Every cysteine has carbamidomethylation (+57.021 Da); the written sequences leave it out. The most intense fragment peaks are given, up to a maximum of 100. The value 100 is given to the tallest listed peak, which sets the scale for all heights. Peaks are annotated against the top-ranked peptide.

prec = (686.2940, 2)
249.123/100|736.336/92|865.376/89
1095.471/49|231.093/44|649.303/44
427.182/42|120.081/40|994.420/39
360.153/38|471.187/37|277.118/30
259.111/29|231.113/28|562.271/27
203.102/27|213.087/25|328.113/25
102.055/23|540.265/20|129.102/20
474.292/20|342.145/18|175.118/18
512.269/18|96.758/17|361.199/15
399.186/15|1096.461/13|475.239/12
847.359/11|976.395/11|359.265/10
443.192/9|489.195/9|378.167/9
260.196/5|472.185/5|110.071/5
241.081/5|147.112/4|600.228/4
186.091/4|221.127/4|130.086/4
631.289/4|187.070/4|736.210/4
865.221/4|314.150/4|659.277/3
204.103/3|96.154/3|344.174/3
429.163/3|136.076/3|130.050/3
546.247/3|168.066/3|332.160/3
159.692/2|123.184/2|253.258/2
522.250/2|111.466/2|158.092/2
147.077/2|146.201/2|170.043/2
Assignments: 249.123 [a2] | 736.336 [y6] | 865.376 [y7] | 1095.471 [y9] | 649.303 [y5] | 120.081 [imm(F)] | 994.420 [y8] | 360.153 [b3-H2O] | 277.118 [b2] | 562.271 [y4] | 102.055 [a1] | 175.118 [y1] | 361.199 [y2] | 475.239 [y3] | 847.359 [y7-H2O] | 489.195 [b4-H2O] | 378.167 [b3] | 631.289 [y5-H2O] | 344.174 [y2-NH3] | 158.092 [y1-NH3]
Call: EFTEESSSNWR, almost certain, 99%
Modified residues: none; Formula: C58H82N16O23; Calculated mass: 1370.5739 Da; Precursor mass error: -0.3 ppm; Share of listed intensity explained: 55%; Bond coverage: 9 of 10; Neutral mass: 1370.573 Da; Stretches of unproven order: E1-F2

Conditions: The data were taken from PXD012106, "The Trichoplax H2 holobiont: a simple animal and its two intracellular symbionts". Taxon: Trichoplax sp. H2. Cleaved with trypsin. Recorded with HCD fragmentation (instrument: Q Exactive).